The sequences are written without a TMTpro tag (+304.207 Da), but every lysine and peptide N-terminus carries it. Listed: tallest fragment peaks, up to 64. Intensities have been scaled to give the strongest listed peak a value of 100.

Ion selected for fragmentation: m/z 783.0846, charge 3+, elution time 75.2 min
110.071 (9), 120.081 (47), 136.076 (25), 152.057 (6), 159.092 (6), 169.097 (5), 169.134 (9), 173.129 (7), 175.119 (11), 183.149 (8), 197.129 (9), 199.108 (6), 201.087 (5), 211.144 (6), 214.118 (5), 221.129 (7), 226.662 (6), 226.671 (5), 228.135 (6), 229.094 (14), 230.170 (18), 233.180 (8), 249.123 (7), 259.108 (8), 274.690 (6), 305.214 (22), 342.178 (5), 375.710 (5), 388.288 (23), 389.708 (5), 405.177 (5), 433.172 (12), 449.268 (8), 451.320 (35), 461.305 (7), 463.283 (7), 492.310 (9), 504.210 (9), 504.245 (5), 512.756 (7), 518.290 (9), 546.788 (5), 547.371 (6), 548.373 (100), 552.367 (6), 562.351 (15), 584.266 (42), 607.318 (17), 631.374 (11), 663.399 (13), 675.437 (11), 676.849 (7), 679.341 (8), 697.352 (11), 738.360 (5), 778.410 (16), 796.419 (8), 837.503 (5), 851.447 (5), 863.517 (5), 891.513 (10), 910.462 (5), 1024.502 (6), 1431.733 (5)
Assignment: SGC[+31.9898]IVNNLAEFTVDPK
Conf.: fairly high
Modifications: dioxidation on C3; Theoretical neutral mass: 2346.2386 Da; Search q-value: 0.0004; Species: Homo sapiens; Neutral mass: 2346.232 Da; Order taken from the database: S1-G2, L8-F11, T12-V13
Peak labels:
Imm-F	120.081
int(AE)	201.087
int(VN)	214.118
int(FT-CO)	221.129
int(NL)	228.135
int(NN)	229.094
int(FT)	249.123
y2++	274.690
whole tag	305.214
int(NNL)	342.178
int(GC[+31.9898]IV)	405.177
b2	449.268
y1	451.320
y2	548.373
b3	584.266
y3	663.399
b4-H2O	679.341
b4	697.352
b5-H2O	778.410
b5	796.419
y5	863.517
b6	910.462
b7	1024.502

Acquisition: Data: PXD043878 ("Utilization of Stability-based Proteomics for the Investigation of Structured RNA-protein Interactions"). Biological source: Homo sapiens. Conditions of this sample: strain: LNCaP; material: nuclear lysate. Enzyme used for proteolysis: trypsin. The spectra come from Orbitrap Exploris 480, and fragmentation was by HCD.